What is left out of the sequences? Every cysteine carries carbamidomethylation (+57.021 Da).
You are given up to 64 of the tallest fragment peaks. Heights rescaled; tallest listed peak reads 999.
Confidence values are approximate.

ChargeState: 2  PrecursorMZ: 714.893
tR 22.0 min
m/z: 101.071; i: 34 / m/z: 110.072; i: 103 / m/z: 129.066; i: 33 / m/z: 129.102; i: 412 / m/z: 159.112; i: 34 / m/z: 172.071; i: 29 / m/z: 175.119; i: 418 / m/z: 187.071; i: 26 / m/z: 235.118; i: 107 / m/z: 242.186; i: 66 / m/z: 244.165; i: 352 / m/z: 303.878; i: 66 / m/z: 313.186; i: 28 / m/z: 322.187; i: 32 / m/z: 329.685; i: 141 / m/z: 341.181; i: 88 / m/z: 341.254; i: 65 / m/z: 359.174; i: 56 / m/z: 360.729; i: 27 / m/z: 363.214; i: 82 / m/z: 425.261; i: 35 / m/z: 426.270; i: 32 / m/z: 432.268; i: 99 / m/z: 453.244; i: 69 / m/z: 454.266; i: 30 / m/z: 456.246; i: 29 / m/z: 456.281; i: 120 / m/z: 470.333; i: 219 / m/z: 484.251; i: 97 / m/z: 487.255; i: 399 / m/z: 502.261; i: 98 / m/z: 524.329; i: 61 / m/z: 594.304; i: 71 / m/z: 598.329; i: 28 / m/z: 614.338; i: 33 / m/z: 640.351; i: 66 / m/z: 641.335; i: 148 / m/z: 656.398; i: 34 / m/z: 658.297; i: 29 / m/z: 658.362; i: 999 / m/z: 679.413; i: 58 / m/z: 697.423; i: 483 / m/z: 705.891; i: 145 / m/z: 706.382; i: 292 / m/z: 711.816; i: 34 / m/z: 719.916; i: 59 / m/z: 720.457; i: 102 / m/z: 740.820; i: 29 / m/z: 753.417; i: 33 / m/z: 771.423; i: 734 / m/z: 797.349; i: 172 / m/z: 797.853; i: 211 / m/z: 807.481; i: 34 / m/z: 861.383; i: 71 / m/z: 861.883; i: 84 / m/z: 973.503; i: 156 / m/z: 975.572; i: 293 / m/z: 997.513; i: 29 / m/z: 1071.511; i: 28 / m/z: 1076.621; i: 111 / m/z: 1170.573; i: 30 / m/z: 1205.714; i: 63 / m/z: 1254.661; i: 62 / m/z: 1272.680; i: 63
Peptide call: KLVDSLDPETRR (prob. 99%)
Calculated monoisotopic mass: 1427.7732 Da
Share of listed intensity explained: 49%
Cleavages seen: 7 of 11
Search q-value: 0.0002
Source protein: Mitochondrial intermediate peptidase (MIPEP, Q99797)
Location: 170-181
Fragment assignments:
y1	175.119
b2	242.186
b3	341.254
y3	432.268
b4	456.281
int PETR	484.251
y8++	487.255
y10++	594.304
y5-H2O	640.351
y5-NH3	641.335
b6	656.398
y5	658.362
precursor-H2O++	705.891
precursor-NH3++	706.382
b7-H2O	753.417
b7	771.423
y8	973.503
b9	997.513
y9-NH3	1071.511
y10-NH3	1170.573
b11	1254.661

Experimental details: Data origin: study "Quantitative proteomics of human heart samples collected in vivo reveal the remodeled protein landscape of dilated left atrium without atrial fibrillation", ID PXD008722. Origin (species): Homo sapiens. Experimental condition: material: right atrium biopsy; clinical group: mitral valve regurgitation; fraction: 1. The digest was prepared with trypsin. Fragment spectra were generated by HCD and measured on Q Exactive.